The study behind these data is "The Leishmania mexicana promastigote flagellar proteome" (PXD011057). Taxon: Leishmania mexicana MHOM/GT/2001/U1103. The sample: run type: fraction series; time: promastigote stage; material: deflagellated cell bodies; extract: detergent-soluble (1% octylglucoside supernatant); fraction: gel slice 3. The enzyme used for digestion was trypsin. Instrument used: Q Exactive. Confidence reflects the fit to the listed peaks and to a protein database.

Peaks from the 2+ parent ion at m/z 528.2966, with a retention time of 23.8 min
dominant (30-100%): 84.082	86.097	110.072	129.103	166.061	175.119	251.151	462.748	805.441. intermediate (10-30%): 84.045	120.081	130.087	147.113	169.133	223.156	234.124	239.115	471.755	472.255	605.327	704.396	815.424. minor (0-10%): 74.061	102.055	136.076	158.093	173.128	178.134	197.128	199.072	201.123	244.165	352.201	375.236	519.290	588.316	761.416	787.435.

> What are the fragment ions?
175.12 (y1), 375.24 (y3), 605.33 (y5), 704.40 (y6), 805.44 (y7), 471.76 (y8^2), 251.15 (b2), 352.20 (b3), 158.09 (y1-NH3), 787.44 (y7-H2O), 462.75 (y8-H2O^2), 223.16 (a2), 519.29 (parent-H2O^2), 173.13 (int(TV-CO)), 201.12 (int(TV)), 239.12 (int(HT)), 74.06 (imm(T)), 84.05 (imm(E-H2O)), 86.10 (imm(L/I)), 102.06 (imm(E)), 110.07 (imm(H)), 472.26 (y8^2+i)

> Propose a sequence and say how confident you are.
IHTVTESLR
Estimated confidence: 99%

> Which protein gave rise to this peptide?
aspartate--tRNA ligase (LMXM_29_0460, E9B0H1), residues 163 to 171.

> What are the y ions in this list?
y1, y3, y5, y6, y7 and y8.

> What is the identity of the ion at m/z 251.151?
m/z 251.151: b2, the first 2 residues (IH), charge 1+.

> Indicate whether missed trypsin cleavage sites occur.
None.